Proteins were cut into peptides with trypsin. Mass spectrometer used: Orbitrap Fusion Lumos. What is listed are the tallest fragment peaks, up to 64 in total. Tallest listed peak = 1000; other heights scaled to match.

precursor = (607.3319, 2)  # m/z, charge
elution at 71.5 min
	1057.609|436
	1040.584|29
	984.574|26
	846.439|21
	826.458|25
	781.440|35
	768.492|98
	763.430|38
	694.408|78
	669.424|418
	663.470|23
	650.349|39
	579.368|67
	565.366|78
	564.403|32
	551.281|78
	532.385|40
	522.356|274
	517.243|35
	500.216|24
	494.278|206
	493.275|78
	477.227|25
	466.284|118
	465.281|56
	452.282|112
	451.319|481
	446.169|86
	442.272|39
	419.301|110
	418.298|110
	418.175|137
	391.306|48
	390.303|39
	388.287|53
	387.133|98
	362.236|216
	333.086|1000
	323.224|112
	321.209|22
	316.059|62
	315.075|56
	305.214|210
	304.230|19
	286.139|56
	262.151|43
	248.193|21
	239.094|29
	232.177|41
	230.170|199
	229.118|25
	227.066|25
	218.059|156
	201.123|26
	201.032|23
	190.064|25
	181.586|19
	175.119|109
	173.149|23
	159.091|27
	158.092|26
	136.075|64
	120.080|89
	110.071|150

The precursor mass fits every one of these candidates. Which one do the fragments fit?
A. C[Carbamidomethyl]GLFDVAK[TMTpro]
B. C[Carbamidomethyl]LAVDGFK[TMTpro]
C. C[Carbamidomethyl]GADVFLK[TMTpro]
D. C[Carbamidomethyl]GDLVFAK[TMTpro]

Answer: D
Tally of matched b and y ions: 4 for A, 1 for B, 3 for C and 7 for D.

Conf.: secure
Fragment matches: 120.080 immonium F | 190.064 a2 | 201.123 internal DL-CO | 218.059 b2 | 229.118 internal DL | 286.139 internal GDL | 305.214 whole tag | 315.075 b3-H2O | 333.086 b3 | 418.175 a4 | 446.169 b4 | 451.319 y1 | 522.356 y2 | 669.424 y3 | 768.492 y4